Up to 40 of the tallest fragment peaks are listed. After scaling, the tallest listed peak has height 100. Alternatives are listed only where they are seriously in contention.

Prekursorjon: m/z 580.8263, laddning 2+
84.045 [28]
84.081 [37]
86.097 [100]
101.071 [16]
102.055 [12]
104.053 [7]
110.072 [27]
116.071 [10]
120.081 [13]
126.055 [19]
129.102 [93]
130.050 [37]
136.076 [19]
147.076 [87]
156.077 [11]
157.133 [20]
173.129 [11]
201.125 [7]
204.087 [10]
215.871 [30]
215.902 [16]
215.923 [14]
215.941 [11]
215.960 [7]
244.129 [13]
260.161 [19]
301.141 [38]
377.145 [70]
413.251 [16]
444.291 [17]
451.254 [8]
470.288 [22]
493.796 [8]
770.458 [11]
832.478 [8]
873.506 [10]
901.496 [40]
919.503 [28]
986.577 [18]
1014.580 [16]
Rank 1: (ac)-AKSTRLAMIQ [confident, 99%]
Calculated mass: 1159.6383 Da | Precursor error: -0.2 ppm | Bonds covered: 5 of 9 | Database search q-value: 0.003 | From protein: omega-amidase (HERILL_LOCUS7309, A0A7R8UPA0) | Protein positions: 2-11 | Observed mass: 1159.638 Da
Peaks accounted for:
imm. L/I 86.097
y1 147.076
b8 901.496
imm. K-NH3 84.081
y1-NH3 130.050
y8 919.503
imm. Q-NH3 84.045
y2 260.161
b9 1014.580
imm. Q 101.071
b7 770.458
a8 873.506
y7 832.478
b8²⁺ 451.254
imm. M 104.053

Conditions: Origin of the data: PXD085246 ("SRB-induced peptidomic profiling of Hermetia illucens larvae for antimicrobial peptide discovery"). Sample organism: Hermetia illucens. The study looks for antimicrobial peptides that black soldier fly larvae make when challenged with the sulfate-reducing bacterium Desulfovibrio vulgaris. Fifth-instar larvae injected with D. vulgaris were compared with untreated control larvae by peptidomics, and upregulated peptides were screened as antimicrobial candidates. Conditions of this sample: material: whole larvae; time: fifth-instar larvae, 24 h after challenge; treatment: untreated control; extract: 8 M urea lysate, ultrafiltration filtrate (peptides). Which protease was used? None; the peptides were measured undigested. Data were collected with HCD fragmentation on Q Exactive HF-X.